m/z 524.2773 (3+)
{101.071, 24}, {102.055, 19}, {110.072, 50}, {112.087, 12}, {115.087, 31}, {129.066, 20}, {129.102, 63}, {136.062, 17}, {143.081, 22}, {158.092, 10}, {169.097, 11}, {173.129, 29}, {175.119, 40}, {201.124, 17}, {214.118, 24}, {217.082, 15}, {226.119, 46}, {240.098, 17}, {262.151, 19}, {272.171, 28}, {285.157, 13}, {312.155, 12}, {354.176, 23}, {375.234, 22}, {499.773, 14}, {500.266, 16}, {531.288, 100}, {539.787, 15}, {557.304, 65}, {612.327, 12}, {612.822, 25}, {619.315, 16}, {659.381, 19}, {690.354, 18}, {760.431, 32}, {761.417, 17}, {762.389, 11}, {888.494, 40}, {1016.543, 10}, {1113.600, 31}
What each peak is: 175.119 = y1, 262.151 = y2, 531.288 = y5, 659.381 = y6, 760.431 = y7, 888.494 = y8, 1016.543 = y9, 1113.600 = y10, 557.304 = y10²⁺, 201.124 = b2, 158.092 = y1-NH3, 499.773 = y9-H2O²⁺, 500.266 = y9-NH3²⁺, 612.327 = y11-H2O²⁺, 612.822 = y11-NH3²⁺, 312.155 = b3-H2O, 173.129 = a2, 217.082 = int(SE), 226.119 = int(QP), 354.176 = int(QPQ), 101.071 = immonium Q, 102.055 = immonium E, 112.087 = immonium R-NH3
Candidate peptides:
1) LSEQPQQTKPTASR, 99%
Elemental formula: C65H111N21O24
Backbone bonds with an ion: 9 of 13
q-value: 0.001
Protein's organism: Neurospora crassa
Order taken from the database: L1-S2, E3-Q4, P10-A12

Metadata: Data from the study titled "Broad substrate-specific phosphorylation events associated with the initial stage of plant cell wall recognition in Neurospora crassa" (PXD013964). This one is from Neurospora crassa. The sample: strain: FGSC 2489; genotype: wild type; medium: Vogel's salts, pre-grown on 2% sucrose; treatment: glucomannodextrins; dose: 2 mM; time: 2 minute. Protease for the digest: trypsin. Recorded on Q Exactive.